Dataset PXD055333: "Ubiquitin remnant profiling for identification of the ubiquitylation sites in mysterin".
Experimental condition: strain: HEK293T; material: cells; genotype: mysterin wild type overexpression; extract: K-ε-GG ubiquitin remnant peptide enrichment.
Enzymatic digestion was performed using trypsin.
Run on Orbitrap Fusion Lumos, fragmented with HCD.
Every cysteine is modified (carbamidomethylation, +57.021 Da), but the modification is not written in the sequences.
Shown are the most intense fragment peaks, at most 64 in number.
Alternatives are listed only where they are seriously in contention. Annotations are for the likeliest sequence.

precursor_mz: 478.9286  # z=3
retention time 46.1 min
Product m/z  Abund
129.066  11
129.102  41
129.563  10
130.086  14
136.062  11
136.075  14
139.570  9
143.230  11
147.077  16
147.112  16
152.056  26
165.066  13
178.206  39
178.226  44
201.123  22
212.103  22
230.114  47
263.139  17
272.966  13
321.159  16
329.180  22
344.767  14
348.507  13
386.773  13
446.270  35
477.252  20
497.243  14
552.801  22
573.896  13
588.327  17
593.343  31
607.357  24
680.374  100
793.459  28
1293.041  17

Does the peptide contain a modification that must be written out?
Yep: a diglycine remnant of ubiquitin on K11.

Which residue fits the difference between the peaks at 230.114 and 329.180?
A difference of 99.066 is observed; it matches valine (V), residue mass 99.068.

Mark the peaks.
- internal AG, 129.07
- y1-H2O, 129.10
- y1-NH3, 130.09
- y1, 147.11
- internal LS, 201.12
- b2-H2O, 212.10
- b2, 230.11
- b3, 329.18
- y3, 446.27
- b6-NH3, 497.24
- y4, 593.34
- y5, 680.37
- y6, 793.46

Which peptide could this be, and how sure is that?
TQVAGGQLSFK(gg)GK
Chance of being right: 99%
Competing matches: none

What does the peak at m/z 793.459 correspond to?
The signal at m/z 793.459 corresponds to y6, namely the last 6 residues (LSFKGK), charge 1+.